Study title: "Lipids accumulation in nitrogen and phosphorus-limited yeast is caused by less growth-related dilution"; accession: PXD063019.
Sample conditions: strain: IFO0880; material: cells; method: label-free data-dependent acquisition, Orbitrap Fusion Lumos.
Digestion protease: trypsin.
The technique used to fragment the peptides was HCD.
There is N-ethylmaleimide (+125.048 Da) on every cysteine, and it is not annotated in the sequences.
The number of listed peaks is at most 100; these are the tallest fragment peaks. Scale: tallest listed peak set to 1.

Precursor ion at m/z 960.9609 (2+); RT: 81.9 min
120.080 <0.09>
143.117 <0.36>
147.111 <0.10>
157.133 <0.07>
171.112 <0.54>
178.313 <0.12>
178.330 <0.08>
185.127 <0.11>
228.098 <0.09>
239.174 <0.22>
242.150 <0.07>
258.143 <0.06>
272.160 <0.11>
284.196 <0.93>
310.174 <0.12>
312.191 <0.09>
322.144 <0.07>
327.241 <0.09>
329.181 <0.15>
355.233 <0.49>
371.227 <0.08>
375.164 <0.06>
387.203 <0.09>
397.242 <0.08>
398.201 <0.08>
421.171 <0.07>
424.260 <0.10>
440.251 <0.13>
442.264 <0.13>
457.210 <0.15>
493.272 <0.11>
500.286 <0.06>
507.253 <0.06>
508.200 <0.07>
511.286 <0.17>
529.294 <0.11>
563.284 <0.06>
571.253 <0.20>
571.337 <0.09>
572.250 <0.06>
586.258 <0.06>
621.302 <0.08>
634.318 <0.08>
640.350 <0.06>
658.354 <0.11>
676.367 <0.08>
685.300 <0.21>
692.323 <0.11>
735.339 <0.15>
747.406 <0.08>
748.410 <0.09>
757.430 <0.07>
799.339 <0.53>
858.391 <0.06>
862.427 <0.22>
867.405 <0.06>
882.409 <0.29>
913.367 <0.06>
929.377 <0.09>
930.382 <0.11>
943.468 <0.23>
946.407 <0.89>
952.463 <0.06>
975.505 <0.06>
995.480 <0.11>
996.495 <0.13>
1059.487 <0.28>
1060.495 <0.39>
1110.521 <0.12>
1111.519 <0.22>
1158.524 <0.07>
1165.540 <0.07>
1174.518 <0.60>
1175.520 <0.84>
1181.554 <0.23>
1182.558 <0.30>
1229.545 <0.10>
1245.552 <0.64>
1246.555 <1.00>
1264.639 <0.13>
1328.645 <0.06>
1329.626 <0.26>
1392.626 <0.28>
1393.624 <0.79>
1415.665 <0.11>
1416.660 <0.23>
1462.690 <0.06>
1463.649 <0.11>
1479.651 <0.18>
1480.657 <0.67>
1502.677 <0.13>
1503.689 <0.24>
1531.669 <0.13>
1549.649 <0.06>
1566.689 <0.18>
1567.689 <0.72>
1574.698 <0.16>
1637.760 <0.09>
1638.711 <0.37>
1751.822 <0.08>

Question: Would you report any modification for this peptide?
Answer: Yes. Modification(s): oxidation on M15.

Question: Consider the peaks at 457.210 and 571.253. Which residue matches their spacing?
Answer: The step is 114.043; asparagine (N) has residue mass 114.043 and matches it.

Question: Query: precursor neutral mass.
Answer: 1919.907 Da, the result of (m/z minus 1.00728) times 2.

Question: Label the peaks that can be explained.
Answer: 147.111 is y(1) | 310.174 is y(2) | 457.210 is y(3) | 571.253 is y(4) | 685.300 is y(5) | 799.339 is y(6) | 946.407 is y(7) | 1059.487 is y(8) | 1174.518 is y(9) | 1245.552 is y(10) | 1392.626 is y(11) | 1479.651 is y(12) | 1566.689 is y(13) | 171.112 is b(2) | 284.196 is b(3) | 355.233 is b(4) | 442.264 is b(5) | 529.294 is b(6) | 676.367 is b(7) | 747.406 is b(8) | 862.427 is b(9) | 975.505 is b(10) | 507.253 is y(4)-CH4SO | 735.339 is y(6)-CH4SO | 882.409 is y(7)-CH4SO | 929.377 is y(7)-NH3 | 1110.521 is y(9)-CH4SO | 1181.554 is y(10)-CH4SO | 1502.677 is y(13)-CH4SO | 1549.649 is y(13)-NH3 | 424.260 is b(5)-H2O | 511.286 is b(6)-H2O | 658.354 is b(7)-H2O | 143.117 is a(2) | 327.241 is a(4) | 157.133 is int. IA-CO | 185.127 is int. IA | 272.160 is int. IAS | 371.227 is int. VIAS | 421.171 is int. SFAD | 120.080 is immonium F | 930.382 is y(7)-NH3 13C | 1175.520 is y(9) 13C | 1182.558 is y(10)-CH4SO 13C

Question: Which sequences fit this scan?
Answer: AVIASSFADIFNNNM[Oxidation]YK (prob. 99%)

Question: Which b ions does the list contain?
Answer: b2, b3, b4, b5, b6, b7, b8, b9 and b10.

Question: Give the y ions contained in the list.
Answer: y1, y2, y3, y4, y5, y6, y7, y8, y9, y10, y11, y12 and y13.